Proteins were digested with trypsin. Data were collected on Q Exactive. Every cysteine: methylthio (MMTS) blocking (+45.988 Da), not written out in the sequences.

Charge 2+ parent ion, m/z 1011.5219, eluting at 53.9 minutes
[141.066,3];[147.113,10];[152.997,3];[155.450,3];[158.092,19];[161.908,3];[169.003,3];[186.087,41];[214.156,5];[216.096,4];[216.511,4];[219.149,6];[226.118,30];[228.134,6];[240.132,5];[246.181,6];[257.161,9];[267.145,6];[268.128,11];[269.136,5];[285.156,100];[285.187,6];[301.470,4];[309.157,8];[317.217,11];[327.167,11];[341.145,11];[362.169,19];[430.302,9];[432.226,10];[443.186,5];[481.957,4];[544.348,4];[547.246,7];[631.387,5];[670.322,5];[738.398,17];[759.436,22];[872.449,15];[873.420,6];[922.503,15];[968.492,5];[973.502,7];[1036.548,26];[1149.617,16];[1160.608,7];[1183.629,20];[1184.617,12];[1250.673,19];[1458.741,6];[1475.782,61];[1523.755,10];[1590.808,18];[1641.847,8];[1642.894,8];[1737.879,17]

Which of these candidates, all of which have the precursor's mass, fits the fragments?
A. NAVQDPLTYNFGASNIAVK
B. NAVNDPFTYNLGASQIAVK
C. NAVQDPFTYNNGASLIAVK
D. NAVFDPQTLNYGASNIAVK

The peptide is NAVFDPQTLNYGASNIAVK (D). Number of matched b and y ions: 11 for A, 7 for B, 10 for C and 19 for D.

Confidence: 0.99
Matched peaks: y1+ (147.11); a2+ (158.09); b2+ (186.09); internal-GAS (216.10); internal-PQ (226.12); internal-LN (228.13); y2+ (246.18); a3+ (257.16); b3-H2O+ (267.15); b3-NH3+ (268.13); b3+ (285.16); internal-PQT-H2O (309.16); y3+ (317.22); internal-PQT (327.17); internal-DPQ (341.15); internal-VFD (362.17); y4+ (430.30); b4+ (432.23); y5+ (544.35); b5+ (547.25); y14++ (738.40); y8+ (759.44); b8+ (873.42); y9+ (922.50); b9-H2O+ (968.49); y10+ (1036.55); y11+ (1149.62); y12+ (1250.67); y14-NH3+ (1458.74); y14+ (1475.78); y15+ (1590.81); y16+ (1737.88)